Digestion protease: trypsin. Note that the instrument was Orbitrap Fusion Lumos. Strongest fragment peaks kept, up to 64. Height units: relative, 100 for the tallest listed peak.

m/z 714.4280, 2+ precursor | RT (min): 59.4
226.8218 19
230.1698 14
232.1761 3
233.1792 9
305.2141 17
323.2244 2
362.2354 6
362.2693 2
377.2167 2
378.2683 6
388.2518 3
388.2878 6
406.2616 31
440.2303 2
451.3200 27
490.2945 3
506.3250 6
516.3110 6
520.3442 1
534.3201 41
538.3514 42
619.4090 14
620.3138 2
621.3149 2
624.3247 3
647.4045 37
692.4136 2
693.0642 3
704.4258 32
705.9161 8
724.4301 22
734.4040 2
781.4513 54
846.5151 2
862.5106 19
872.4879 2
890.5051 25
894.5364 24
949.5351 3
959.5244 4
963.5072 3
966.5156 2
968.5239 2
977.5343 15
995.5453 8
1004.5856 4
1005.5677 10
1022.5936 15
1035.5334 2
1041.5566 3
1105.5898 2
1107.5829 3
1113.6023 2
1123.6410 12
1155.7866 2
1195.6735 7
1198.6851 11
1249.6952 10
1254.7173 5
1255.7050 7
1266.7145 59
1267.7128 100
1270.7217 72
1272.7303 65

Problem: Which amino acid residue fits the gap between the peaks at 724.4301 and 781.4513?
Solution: The residue matching the gap of 57.0212 is glycine (G), residue mass 57.0215.

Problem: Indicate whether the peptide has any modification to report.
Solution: Yes, list a TMTpro tag on the N-terminus and a TMTpro tag on K7.

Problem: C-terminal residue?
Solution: K, that is, lysine.

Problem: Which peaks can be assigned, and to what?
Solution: y1 +K[+304.2071] = 451.32, y2 +S = 538.35, y3 +W = 724.43, y4 +G = 781.45, y5 +L = 894.54, y6 +Q = 1022.59, b1 +[+304.2071]-T = 406.26, b2 +Q = 534.32, b3 +L = 647.40, b4 +G = 704.43, b5 +W = 890.51, b6 +S = 977.53, y2-18 = 520.34, y6-18 = 1004.59, y6-17 = 1005.57, b2-18 = 516.31, b5-18 = 872.49, b6-18 = 959.52, a1 = 378.27, a2 = 506.33, a3 = 619.41, a5 = 862.51, a6 = 949.54, prec-17^2 = 705.92, tag ion = 305.21

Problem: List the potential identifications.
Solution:
1) [+304.2071]-TQLGWSK[+304.2071]: 99%

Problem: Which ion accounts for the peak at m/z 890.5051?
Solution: That peak, m/z 890.5051, is b5: the first 5 residues (TQLGW), charge 1+.

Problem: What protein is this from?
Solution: Acetyl-CoA acyltransferase (Bd2070, Q6MLE2), residues 357 to 363.

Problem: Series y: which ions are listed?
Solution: y1, y2, y3, y4, y5 and y6.